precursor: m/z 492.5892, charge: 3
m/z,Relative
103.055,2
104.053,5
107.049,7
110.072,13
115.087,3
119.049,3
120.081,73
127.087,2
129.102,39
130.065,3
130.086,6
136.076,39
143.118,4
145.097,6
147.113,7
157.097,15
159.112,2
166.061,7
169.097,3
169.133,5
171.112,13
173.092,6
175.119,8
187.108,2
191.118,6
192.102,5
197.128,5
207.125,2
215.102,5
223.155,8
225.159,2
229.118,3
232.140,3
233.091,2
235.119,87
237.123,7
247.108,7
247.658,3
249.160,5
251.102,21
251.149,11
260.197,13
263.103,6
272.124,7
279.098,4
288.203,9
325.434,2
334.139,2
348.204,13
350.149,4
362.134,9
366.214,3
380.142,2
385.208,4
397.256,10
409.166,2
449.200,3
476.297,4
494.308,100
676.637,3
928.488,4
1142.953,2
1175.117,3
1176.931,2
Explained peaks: y4 494.308 | internal-PH 235.119 | Imm-F 120.081 | Imm-Y 136.076 | y1-H2O 129.102 | internal-DY-CO 251.102 | internal-GV 157.097 | y2 260.197 | Imm-H 110.072 | internal-PHI 348.204 | b2 171.112 | internal-HI 251.149 | y3 397.256 | internal-HI-CO 223.155 | internal-GVD 272.124 | y1 147.113 | y1-NH3 130.086 | internal-FD 263.103 | internal-TA-CO 145.097 | internal-TA 173.092 | internal-VD 215.102 | a2 143.118 | b4 385.208 | internal-DPH 350.149 | y4-H2O 476.297 | internal-DY 279.098 | y8 928.488 | y4^2 247.658 | internal-PH-CO 207.125 | internal-VD-CO 187.108 | internal-AFD 334.139
What it could be:
1) LGVDYTAFDPHIK - very high
PTMs: none; Formula: C69H102N16O20; Bonds covered: 7 of 12; Organism: Priestia megaterium; Observed mass: 1474.746 Da; Residues the ladder does not order: L1-G2, V3-D4, T6-D9

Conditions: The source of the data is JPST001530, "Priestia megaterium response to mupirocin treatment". The origin of the sample is Priestia megaterium NBRC 15308 = ATCC 14581. Recorded for this sample: strain: NBRC 15308 (ATCC 14581). Peptides were generated by digestion with trypsin. The data come from Q Exactive.